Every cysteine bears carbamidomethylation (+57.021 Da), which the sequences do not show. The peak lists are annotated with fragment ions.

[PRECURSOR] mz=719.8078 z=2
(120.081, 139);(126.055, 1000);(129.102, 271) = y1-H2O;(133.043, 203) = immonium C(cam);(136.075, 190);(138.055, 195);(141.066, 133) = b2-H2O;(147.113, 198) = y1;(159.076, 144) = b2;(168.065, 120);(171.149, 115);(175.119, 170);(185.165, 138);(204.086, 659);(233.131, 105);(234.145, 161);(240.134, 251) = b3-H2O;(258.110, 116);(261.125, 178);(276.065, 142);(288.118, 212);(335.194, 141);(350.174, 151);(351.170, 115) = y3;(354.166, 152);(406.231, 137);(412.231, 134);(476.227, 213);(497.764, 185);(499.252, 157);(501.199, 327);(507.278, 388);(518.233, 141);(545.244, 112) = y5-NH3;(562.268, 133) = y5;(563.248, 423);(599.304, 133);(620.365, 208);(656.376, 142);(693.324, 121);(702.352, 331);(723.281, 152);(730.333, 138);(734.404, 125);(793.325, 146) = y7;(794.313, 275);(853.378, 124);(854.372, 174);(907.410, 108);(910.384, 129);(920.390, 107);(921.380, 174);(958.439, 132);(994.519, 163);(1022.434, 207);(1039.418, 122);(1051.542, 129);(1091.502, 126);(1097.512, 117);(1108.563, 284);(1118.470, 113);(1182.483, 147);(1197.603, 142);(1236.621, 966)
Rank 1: GTVCDLACPNGM(ox)K - 90%
Chemical formula: C56H95N17O21S3 | Error: -2.8 ppm | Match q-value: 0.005 | Measured neutral mass: 1437.601 Da | Order not fixed by the main ion series: G1-T2, V3-L6, A7-C8, P9-N10, G11-M12

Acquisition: The proteins had been digested by trypsin. Peptide fragmentation: HCD.